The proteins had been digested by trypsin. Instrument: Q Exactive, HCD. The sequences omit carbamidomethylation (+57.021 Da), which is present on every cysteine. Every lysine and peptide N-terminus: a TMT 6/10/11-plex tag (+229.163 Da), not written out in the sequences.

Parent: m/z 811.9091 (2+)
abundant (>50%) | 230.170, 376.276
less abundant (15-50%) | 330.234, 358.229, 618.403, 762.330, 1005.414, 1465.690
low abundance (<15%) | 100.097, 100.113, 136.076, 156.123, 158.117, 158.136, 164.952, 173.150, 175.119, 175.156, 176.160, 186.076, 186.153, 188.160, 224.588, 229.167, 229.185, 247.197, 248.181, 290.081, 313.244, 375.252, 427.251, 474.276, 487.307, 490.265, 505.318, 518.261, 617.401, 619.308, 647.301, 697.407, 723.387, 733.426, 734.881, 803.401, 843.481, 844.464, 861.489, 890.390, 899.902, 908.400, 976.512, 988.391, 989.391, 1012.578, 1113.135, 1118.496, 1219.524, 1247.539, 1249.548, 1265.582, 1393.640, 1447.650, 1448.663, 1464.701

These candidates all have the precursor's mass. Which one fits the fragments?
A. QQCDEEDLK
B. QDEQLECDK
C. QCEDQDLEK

Answer: C (QCEDQDLEK). Looking at matched b and y ions, we get 6 for A, 4 for B and 15 for C.

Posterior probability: 0.99
Annotated peaks: cleaved tag = 230.170, int(CE) = 290.081, a1 = 330.234, b1 = 358.229, y1 = 376.276, y2-H2O = 487.307, a2 = 490.265, y2 = 505.318, b2 = 518.261, y3 = 618.403, a3 = 619.308, b3 = 647.301, y4 = 733.426, b4 = 762.330, prec-NH3++ = 803.401, y5-H2O = 843.481, y5-NH3 = 844.464, y5 = 861.489, b5 = 890.390, y6 = 976.512, b6-NH3 = 988.391, b6-NH3 iso1 = 989.391, b6 = 1005.414, b7 = 1118.496, b8 = 1247.539, y8 = 1265.582